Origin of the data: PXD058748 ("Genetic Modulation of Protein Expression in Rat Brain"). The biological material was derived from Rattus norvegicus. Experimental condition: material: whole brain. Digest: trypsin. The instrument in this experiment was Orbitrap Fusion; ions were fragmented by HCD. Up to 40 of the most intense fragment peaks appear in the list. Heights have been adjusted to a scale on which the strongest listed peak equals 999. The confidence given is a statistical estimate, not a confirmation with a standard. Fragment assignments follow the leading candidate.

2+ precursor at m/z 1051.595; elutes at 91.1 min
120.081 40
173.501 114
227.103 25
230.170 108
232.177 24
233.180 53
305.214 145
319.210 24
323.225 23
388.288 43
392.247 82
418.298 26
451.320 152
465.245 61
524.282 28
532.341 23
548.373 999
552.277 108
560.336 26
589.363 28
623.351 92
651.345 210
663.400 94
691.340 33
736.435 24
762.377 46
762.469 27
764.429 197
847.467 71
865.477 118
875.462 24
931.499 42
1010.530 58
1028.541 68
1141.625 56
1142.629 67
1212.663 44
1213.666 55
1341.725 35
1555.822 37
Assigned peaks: 451.320 -> y1, 548.373 -> y2, 663.400 -> y3, 762.469 -> y4, 392.247 -> b1, 552.277 -> b2, 651.345 -> b3, 764.429 -> b4, 865.477 -> b5, 1028.541 -> b6, 1141.625 -> b7, 1212.663 -> b8, 847.467 -> b5-H2O, 1010.530 -> b6-H2O, 524.282 -> a2, 623.351 -> a3, 736.435 -> a4, 305.214 -> tag ion, 1142.629 -> b7 isotope, 1213.666 -> b8 isotope
First choice: (+304.21)-SC(+57.02)VITYLAQVDPK(+304.21)
Assignment confidence: near certain, 99%
Mods: a TMTpro tag on the N-terminus, carbamidomethylation on C2 and a TMTpro tag on K13; Elemental formula: C82[13C]14H158N18[15N]4O27S; Calculated mass: 2101.1739 Da; Intensity explained: 76%; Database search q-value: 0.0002; Protein match: StAR-related lipid transfer domain containing 10 (Stard10, Q5BJN1); Observed mass: 2101.175 Da; Order taken from the database: none